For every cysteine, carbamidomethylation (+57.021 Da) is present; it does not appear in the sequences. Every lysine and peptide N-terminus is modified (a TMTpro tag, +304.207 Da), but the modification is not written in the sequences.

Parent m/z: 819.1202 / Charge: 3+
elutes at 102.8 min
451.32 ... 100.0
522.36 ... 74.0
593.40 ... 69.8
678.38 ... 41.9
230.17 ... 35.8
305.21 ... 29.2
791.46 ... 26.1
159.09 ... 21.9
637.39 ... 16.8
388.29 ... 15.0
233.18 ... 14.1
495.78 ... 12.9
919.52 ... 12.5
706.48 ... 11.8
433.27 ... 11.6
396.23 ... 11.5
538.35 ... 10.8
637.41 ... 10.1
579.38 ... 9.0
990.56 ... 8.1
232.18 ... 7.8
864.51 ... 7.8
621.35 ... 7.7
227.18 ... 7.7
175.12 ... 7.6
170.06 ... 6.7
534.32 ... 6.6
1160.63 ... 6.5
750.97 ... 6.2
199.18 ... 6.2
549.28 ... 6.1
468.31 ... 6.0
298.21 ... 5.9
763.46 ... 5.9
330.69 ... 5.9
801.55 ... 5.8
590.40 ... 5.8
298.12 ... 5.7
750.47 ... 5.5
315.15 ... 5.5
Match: QTSGLQASTVWQNLDAK - very strong
Elemental formula: C95[13C]14H177N25[15N]4O34; Monoisotopic mass: 2454.3364 Da; Error: +1.0 ppm; Share of listed intensity explained: 58%; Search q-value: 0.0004; Source protein: Roundabout guidance receptor 2 (Robo2, A0ABK0LCL0); Position in protein: 674-690; Protein's organism: Rattus norvegicus; Neutral mass: 2454.339 Da
Marked peaks:
451.32 ... 100.0 (y1)
522.36 ... 74.0 (y2)
593.40 ... 69.8 (?)
678.38 ... 41.9 (b4)
230.17 ... 35.8 (?)
305.21 ... 29.2 (tag ion)
791.46 ... 26.1 (b5)
159.09 ... 21.9 (imm. W)
637.39 ... 16.8 (y3)
388.29 ... 15.0 (?)
233.18 ... 14.1 (?)
495.78 ... 12.9 (?)
919.52 ... 12.5 (b6)
706.48 ... 11.8 (?)
433.27 ... 11.6 (b1)
396.23 ... 11.5 (?)
538.35 ... 10.8 (?)
637.41 ... 10.1 (?)
579.38 ... 9.0 (?)
990.56 ... 8.1 (b7)
232.18 ... 7.8 (?)
864.51 ... 7.8 (y5)
621.35 ... 7.7 (b3)
227.18 ... 7.7 (?)
175.12 ... 7.6 (?)
170.06 ... 6.7 (?)
534.32 ... 6.6 (b2)
1160.63 ... 6.5 (b9-H2O)
750.97 ... 6.2 (?)
199.18 ... 6.2 (?)
549.28 ... 6.1 (?)
468.31 ... 6.0 (?)
298.21 ... 5.9 (?)
763.46 ... 5.9 (a5)
330.69 ... 5.9 (?)
801.55 ... 5.8 (?)
590.40 ... 5.8 (?)
298.12 ... 5.7 (?)
750.47 ... 5.5 (y4)
315.15 ... 5.5 (int(WQ))

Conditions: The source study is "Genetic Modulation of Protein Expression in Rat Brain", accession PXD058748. Origin (species): Rattus norvegicus. Conditions of this sample: material: whole brain. The protease here was trypsin. MS2 spectra: HCD, acquired on Orbitrap Fusion.